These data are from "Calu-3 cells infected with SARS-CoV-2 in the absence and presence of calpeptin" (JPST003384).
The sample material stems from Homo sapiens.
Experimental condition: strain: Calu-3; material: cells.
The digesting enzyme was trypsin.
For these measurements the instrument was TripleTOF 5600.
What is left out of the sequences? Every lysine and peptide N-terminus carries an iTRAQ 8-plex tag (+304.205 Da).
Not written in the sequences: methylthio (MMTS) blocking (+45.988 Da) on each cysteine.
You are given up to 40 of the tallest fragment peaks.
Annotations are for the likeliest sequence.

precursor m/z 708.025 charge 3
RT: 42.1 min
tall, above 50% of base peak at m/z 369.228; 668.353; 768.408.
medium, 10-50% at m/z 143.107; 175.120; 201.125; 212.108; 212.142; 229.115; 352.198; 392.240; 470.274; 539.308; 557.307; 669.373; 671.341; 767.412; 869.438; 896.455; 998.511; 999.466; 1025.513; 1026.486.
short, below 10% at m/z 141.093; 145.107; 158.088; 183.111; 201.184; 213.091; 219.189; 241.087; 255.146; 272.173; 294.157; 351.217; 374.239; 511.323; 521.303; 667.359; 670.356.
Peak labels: {"175.120": "y_1", "272.173": "y_2", "369.228": "y_3", "470.274": "y_4", "557.307": "y_5", "671.341": "y_6", "768.408": "y_7", "869.438": "y_8", "392.240": "b_1", "539.308": "b_2", "668.353": "b_3", "767.412": "b_4", "896.455": "b_5", "1025.513": "b_6", "255.146": "y_2-NH3", "352.198": "y_3-NH3", "521.303": "b_2-H2O", "511.323": "a_2"}
Putative IDs:
1) SFEVEEVETPNSTPPR	firm, 99%
Modified residues: only the fixed ones
Share of listed intensity explained: 69%
Bond coverage: 14 of 15
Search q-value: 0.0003
Organism: Homo sapiens
Measured neutral mass: 2121.053 Da